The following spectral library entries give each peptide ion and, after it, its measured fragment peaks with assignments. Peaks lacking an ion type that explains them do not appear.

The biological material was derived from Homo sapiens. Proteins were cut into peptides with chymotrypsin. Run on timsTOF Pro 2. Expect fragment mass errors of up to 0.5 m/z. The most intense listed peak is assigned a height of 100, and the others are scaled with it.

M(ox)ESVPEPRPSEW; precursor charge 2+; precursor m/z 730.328
(277.12;26) b2
(346.14;12) b3-H2O
(364.15;29) b3
(445.20;76) b4-H2O
(446.20;14) b4-H2O isotope
(463.21;43) b4
(499.27;8) y8++
(518.25;10) y4
(689.29;10) b6
(690.23;6) b6 isotope
(721.33;12) p-H2O++
(771.39;31) y6
(772.40;9) y6 isotope
(900.43;8) y7
(997.46;100) y8
Assignment confidence: firm, 99%

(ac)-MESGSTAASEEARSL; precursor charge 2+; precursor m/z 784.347
(303.13;26) b2
(372.15;37) b3-H2O
(375.26;13) y3
(390.16;17) b3
(429.17;87) b4-H2O
(430.18;13) b4-H2O isotope
(446.30;35) y4
(447.18;21) b4
(506.22;10) a5
(516.20;16) b5-H2O
(534.21;13) b5
(575.33;40) y5
(617.24;48) b6-H2O
(618.25;15) b6-H2O isotope
(635.26;10) b6
(688.28;76) b7-H2O
(697.84;18) y14++
(704.37;37) y6
(705.38;8) y6 isotope
(775.35;8) p-H2O++
(791.40;94) y7
(792.40;39) y7 isotope
(862.43;100) y8
(863.44;44) y8 isotope
(933.46;78) y9
(934.46;21) y9 isotope
(1034.50;37) y10
(1035.51;11) y10 isotope
(1121.52;9) y11
(1122.53;18) b11
(1178.54;28) y12
(1265.57;13) y13
(1266.58;9) y13 isotope
Assignment confidence: firm, 99%

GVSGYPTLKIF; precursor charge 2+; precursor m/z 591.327
(301.18;7) b4
(359.76;15) y6++
(407.29;3) y3
(436.25;25) a5
(464.24;12) b5
(465.24;5) b5 isotope
(621.41;4) y5
(700.45;3) y6-H2O
(718.46;100) y6
(719.46;43) y6 isotope
(747.42;14) a8
(775.41;10) b8
(881.51;4) y7
(903.49;8) b9
(904.49;4) b9 isotope
(938.53;11) y8
(939.54;4) y8 isotope
(1016.56;4) b10
(1025.55;16) y9
(1026.55;7) y9 isotope
Assignment confidence: good, 90%

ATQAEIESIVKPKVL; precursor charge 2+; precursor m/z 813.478
(283.17;15) b3-H2O
(301.18;11) b3
(354.21;10) b4-H2O
(372.22;15) b4
(456.35;100) y4
(501.26;37) b5
(584.44;56) y5
(585.44;29) y5 isotope
(597.32;18) b6-NH3
(614.33;43) b6
(615.34;20) b6 isotope
(665.50;8) y6-H2O
(683.49;38) y6
(727.45;18) y13++
(747.94;45) b14++
(777.95;8) y14++
(796.57;16) y7
(804.48;11) p-H2O++
(883.60;17) y8
(925.46;14) b9-H2O
(994.62;11) y9-H2O
(1012.64;75) y9
(1013.63;12) y9 isotope
(1042.53;40) b10
(1125.72;18) y10
(1126.71;13) y10 isotope
(1325.77;9) y12
Assignment confidence: firm, 99%

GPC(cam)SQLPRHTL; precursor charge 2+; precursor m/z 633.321
(315.14;5) b3
(370.24;9) y3
(513.27;5) b5-NH3
(526.33;7) y4
(530.23;10) b5
(556.30;6) y9++
(567.80;37) b10++
(604.84;6) y10++
(605.33;7) y5-H2O
(606.38;7) y5-NH3
(615.31;19) a6
(623.38;100) y5
(643.31;15) b6
(712.37;9) a7
(719.44;5) y6-NH3
(736.46;30) y6
(737.45;10) y6 isotope
(740.36;5) b7
(864.50;10) y7
(896.43;7) b8
(933.53;5) y8-H2O
(951.53;27) y8
(952.53;12) y8 isotope
(1033.49;14) b9
(1111.55;30) y9
(1112.56;4) y9 isotope
Assignment confidence: firm, 99%